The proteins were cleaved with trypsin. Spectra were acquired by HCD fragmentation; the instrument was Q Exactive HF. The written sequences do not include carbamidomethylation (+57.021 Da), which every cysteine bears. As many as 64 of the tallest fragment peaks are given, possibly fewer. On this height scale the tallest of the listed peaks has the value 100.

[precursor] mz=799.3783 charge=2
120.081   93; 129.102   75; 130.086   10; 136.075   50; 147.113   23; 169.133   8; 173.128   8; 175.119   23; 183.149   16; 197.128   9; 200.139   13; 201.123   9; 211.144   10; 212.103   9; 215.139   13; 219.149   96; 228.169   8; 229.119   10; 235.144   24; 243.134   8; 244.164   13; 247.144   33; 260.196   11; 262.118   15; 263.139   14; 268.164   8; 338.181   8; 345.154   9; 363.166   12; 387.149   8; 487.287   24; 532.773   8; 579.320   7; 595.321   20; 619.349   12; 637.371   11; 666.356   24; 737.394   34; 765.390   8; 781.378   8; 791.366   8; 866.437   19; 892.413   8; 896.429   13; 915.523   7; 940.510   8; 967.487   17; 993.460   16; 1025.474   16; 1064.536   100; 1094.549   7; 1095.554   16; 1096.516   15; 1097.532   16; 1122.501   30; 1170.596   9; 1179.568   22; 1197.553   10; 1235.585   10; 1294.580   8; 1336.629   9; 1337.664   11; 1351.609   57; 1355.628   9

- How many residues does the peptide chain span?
  Length: 15 residues.

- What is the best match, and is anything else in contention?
  FVGDDPTEAAGSLYR [almost certain, 99%]

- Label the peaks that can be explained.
  120.08 = imm(F), 136.08 = imm(Y), 173.13 = int. SL-CO, 175.12 = y(1), 201.12 = int. SL, 219.15 = a(2), 247.14 = b(2), 338.18 = y(2), 387.15 = int. VGDD, 532.77 = y(10)²⁺, 595.32 = y(5), 666.36 = y(6), 737.39 = y(7), 866.44 = y(8), 967.49 = y(9), 1064.54 = y(10), 1179.57 = y(11), 1294.58 = y(12), 1351.61 = y(13)

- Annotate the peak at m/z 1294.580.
  m/z: 1294.580 | Ion: y(12) | Description: the last 12 residues (DDPTEAAGSLYR), charge 1+